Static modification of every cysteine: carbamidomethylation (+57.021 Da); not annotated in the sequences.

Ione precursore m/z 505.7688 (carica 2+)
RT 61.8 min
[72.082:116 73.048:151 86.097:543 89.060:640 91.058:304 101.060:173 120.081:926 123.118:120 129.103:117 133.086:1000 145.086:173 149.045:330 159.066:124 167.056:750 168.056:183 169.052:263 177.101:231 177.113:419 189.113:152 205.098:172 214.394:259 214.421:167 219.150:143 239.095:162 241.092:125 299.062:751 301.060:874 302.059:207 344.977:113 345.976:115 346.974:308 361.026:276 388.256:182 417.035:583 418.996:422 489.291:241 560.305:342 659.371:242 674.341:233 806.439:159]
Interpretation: GFFVGDLGAK [0.90]
Modifications: none; Formula: C48H71N11O13; Precursor mass error: -0.2 ppm; Matched intensity: 24%; Bond coverage: 4 of 9; Protein: DNA mismatch repair protein MSH1, mitochondrial (MSH1, P25846); Residues: 593-602; Precursor neutral mass: 1009.523 Da
Peaks accounted for: {"imm(V)": 72.082, "imm(L/I)": 86.097, "imm(F)": 120.081, "y1-H2O": 129.103, "a2": 177.101, "b2": 205.098, "y4": 388.256, "y6": 560.305, "y7": 659.371, "y8": 806.439}

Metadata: The analysed material came from Saccharomyces cerevisiae. Recorded for this sample: strain: VBD2070; material: meiotic cells; genotype: ndt80 deletion, Exo1-TAP, inducible CDC5; treatment: CDC5 induction; time: 8 h 15 min in meiosis (1 h 15 min after CDC5 induction); medium: sporulation medium; extract: Exo1-TAP pull-down, excised gel band. The digesting enzyme was trypsin. Acquired on Q Exactive HF-X with HCD.